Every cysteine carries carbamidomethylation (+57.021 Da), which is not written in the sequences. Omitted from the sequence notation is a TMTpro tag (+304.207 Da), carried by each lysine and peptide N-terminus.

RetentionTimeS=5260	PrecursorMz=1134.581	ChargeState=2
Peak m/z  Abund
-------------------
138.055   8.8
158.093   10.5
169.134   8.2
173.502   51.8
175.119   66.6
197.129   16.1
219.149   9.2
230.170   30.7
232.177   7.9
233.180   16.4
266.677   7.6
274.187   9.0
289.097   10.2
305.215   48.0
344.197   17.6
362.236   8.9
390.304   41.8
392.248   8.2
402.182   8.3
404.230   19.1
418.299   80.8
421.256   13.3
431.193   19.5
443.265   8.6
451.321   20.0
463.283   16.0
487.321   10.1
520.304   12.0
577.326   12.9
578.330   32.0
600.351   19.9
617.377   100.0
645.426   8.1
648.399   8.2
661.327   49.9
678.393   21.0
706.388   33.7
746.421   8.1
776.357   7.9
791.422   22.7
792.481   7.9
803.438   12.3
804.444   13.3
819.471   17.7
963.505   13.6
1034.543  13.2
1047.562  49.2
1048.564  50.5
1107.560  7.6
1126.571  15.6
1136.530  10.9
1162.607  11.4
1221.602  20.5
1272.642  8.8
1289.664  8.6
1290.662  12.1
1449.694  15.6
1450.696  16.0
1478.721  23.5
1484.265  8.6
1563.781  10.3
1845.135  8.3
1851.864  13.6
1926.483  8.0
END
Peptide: LCQLCQNPFGEPVFVR (0.99)
Theoretical neutral mass: 2267.1516 Da
Matched intensity: 63%
Bond coverage: 13 of 15
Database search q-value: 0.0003
From protein: Transforming growth factor, beta receptor associated protein 1 (Tgfbrap1, A0A0G2JV19)
Residues: 879-894
Taxon: Rattus norvegicus
Measured neutral mass: 2267.147 Da
Order not fixed by the main ion series: P8-F9, P12-V13
Matched peaks:
y1 175.119
y2 274.187
y3 421.256
y5 617.377
y6 746.421
y7 803.438
y9 1047.562
y11 1289.664
y12 1449.694
b1 418.299
b2 578.330
b3 706.388
b4 819.471
b6 1107.560
b7 1221.602
y1-NH3 158.093
y3-NH3 404.230
y5-NH3 600.351
y11-NH3 1272.642
a1 390.304
a3 678.393
int. PV-CO 169.134
int. PV 197.129
int. CQ 289.097
int. PVF 344.197
int. CQL 402.182
int. PFGE 431.193
int. PVFV 443.265
whole tag 305.215
y9 iso1 1048.564
y11 iso1 1290.662
y12 iso1 1450.696

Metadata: The sample material stems from Rattus norvegicus. Conditions of this sample: material: whole brain. Digested with trypsin. Peptides were fragmented with HCD and the spectra were recorded on Orbitrap Fusion.